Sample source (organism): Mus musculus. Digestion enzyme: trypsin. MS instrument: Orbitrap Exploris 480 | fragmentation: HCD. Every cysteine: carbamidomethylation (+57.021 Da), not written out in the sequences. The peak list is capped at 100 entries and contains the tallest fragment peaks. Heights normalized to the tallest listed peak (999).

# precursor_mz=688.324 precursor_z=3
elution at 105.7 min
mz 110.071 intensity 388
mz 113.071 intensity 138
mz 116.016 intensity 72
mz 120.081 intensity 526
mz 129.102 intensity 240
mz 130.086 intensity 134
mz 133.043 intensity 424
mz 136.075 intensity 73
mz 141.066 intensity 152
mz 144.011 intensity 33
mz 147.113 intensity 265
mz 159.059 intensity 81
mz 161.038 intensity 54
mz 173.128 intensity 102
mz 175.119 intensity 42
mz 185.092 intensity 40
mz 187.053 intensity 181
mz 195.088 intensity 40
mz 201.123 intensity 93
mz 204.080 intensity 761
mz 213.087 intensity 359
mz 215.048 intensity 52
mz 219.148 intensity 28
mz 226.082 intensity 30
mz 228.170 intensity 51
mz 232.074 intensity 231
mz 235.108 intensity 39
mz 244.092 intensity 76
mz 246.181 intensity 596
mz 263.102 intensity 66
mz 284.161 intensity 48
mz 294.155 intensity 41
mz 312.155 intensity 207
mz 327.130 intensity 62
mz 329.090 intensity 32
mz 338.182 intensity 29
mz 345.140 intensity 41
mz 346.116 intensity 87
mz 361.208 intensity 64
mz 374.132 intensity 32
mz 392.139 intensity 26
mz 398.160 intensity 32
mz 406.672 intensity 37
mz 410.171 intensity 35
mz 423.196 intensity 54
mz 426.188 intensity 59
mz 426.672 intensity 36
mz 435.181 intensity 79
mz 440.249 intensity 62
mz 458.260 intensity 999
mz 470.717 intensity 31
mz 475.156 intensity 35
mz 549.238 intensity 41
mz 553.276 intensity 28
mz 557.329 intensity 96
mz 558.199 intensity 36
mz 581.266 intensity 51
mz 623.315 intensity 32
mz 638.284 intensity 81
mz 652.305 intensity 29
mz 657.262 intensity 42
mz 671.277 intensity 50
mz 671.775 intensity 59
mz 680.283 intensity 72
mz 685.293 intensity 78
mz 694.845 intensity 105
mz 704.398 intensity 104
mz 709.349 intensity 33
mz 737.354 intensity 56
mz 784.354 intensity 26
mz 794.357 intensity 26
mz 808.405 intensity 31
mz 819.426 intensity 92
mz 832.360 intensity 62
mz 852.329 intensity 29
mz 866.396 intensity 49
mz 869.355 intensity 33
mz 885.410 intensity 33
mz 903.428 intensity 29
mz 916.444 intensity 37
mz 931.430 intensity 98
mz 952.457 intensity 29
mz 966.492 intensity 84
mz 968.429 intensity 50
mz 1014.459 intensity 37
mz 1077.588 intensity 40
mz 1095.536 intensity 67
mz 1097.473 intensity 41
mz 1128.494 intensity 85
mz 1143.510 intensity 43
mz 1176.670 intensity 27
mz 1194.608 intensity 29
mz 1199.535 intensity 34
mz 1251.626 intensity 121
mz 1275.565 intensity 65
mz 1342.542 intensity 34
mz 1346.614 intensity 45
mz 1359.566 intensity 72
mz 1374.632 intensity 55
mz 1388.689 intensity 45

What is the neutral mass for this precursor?
A neutral mass of 2061.950 Da follows from (m/z − 1.00728) × 3.

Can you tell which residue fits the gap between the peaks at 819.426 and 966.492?
Observed 147.066, residue mass 147.068, matched to phenylalanine (F).

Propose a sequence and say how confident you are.
CANETVHGVEFDFVPDVK
Probability correct: 0.99

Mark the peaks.
y1: 147.113
y2: 246.181
y3: 361.208
y4: 458.260
y5: 557.329
y6: 704.398
y7: 819.426
y8: 966.492
y9: 1095.536
y10: 1194.608
y11: 1251.626
y12: 1388.689
y12++: 694.845
y16++: 916.444
b2: 232.074
b3: 346.116
b4: 475.156
b7++: 406.672
b8: 869.355
b8++: 435.181
b9: 968.429
b10: 1097.473
b10++: 549.238
b12: 1359.566
b12++: 680.283
y1-H2O: 129.102
y1-NH3: 130.086
y2-H2O: 228.170
y4-H2O: 440.249
b3-NH3: 329.090
b5-H2O: 558.199
b6-H2O: 657.262
b7-NH3++: 398.160
b8-NH3: 852.329
b8-NH3++: 426.672
b12-NH3: 1342.542
b12-H2O++: 671.277
b12-NH3++: 671.775
a1: 133.043
a2: 204.080
int TV-CO: 173.128
int PD-CO: 185.092
int HG: 195.088
int TV: 201.123
int PD: 213.087
int NE-H2O: 226.082
int FD-CO: 235.108
int NE: 244.092
int FD: 263.102
int VHG: 294.155
int VPD: 312.155
int NET-H2O: 327.130
int TVH: 338.182
int NET: 345.140
int FDF: 410.171
int HGVE: 423.196
H immonium: 110.071
F immonium: 120.081

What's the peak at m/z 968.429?
That's b9 at m/z 968.429, in other words the first 9 residues (CANETVHGV), charge 1+.

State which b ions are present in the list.
b2, b3, b4, b7, b8, b9, b10 and b12.

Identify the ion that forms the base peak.
The ion y4 gives the peak at m/z 458.260; it corresponds to the last 4 residues (PDVK), charge 1+.